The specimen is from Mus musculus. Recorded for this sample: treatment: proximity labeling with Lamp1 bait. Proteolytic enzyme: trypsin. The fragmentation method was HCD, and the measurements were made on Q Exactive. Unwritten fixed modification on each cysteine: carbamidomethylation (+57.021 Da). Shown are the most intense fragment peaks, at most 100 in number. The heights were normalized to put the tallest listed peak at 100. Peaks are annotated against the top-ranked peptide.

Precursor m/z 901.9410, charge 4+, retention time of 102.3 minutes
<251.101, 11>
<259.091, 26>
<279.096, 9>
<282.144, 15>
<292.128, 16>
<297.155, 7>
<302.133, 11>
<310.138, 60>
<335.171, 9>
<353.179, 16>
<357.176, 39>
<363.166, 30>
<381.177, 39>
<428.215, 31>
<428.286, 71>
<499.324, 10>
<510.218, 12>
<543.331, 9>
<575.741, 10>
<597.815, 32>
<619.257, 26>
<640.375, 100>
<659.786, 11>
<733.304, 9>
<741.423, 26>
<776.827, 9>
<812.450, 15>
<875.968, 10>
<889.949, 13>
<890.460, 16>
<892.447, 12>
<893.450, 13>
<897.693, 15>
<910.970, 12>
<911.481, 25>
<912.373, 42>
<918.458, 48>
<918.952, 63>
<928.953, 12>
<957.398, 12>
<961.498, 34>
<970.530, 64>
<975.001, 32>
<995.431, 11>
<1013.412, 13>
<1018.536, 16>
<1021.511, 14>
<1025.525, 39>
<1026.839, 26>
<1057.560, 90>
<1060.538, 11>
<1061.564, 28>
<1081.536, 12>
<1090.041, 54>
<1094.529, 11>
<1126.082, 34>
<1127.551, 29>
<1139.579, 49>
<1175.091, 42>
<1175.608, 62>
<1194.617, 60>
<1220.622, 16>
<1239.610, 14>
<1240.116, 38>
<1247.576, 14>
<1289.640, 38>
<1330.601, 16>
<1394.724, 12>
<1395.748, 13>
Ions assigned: y5 at 543.331, y6 +P at 640.375, y7 +T at 741.423, y8 +A at 812.450, y10 +GT at 970.530, y11 +S at 1057.560, y12 +H at 1194.617, y12(2+) at 597.815, y14 +SL at 1394.724, y18(2+) at 910.970, y19(2+) +T at 961.498, y21(2+) +SL at 1061.564, y22(2+) +E at 1126.082, y23(2+) +V at 1175.608, y26(3+) +THS at 892.447, y31(3+) at 1026.839, b3-NH3 at 310.138, b4-NH3 at 381.177, b5-NH3 at 510.218, b10-H2O at 912.373, b11-H2O at 1013.412, b12-H2O(2+) at 575.741, b13-H2O(2+) at 619.257, b15-H2O(2+) at 733.304, b16-H2O(2+) at 776.827, precursor-NH3(4+) at 897.693, int. TAE at 302.133
Proposed sequence: QPTAEGSGSDTHSVESLTAQNLSLHSGTATPPLTGR
Confidence: highly likely, 90%
Chemical formula: C149H242N46O58
Backbone bonds with an ion: 15 of 35
Observed mass: 3603.735 Da
Order taken from the database: Q1-E5, G6-D10, T11-S13, S16-L17, A19-L22, S23-L24, G27-T28, P32-R36